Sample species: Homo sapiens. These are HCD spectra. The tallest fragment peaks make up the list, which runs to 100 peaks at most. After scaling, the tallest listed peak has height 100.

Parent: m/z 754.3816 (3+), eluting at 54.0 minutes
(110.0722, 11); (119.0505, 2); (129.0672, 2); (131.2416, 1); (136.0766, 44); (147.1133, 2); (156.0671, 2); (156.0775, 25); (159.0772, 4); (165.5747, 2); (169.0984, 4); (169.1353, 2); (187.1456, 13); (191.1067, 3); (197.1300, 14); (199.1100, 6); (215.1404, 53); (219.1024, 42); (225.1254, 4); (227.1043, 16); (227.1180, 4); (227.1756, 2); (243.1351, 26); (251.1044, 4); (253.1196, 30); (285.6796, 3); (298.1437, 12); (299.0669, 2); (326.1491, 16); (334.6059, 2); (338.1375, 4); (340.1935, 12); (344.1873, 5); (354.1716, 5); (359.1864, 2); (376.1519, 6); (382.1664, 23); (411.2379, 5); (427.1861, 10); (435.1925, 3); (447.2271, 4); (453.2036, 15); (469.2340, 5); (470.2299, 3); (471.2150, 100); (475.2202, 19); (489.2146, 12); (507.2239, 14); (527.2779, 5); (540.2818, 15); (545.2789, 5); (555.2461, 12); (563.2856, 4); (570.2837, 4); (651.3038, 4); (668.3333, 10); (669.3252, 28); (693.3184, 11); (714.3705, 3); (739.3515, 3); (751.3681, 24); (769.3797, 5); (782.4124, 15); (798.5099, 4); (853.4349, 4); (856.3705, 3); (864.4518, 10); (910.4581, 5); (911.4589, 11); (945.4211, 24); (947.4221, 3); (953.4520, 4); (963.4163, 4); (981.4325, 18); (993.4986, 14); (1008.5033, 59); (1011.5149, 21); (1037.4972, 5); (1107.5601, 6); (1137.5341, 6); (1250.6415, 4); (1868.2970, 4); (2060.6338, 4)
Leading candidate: EIPAEEQITLEPELEEALAH (0.98)
Elemental formula: C99H157N23O37
Monoisotopic mass: 2260.1111 Da
Matched intensity: 40%
Cleavages seen: 13 of 19
Species: Homo sapiens
Observed mass: 2260.123 Da
Order taken from the database: E1-I2, A4-I8, A17-L18
Matched peaks:
mz,ion
110.07,imm H
156.08,y1
215.14,a2
225.13,b2-18
227.12,y2
243.14,b2
298.14,PAE internal
340.19,b3
344.19,TLE internal
411.24,y4
427.19,PAEE internal
447.23,y8-18(2+)
469.23,LEPE internal
540.28,y5
555.25,PAEEQ internal
651.30,b6-18
668.33,PAEEQI internal
669.33,y6
782.41,y7
910.46,b8
911.46,y8
993.50,b9-18
1008.50,y9
1011.51,b9
1107.56,b10-17
1137.53,y10
1250.64,y11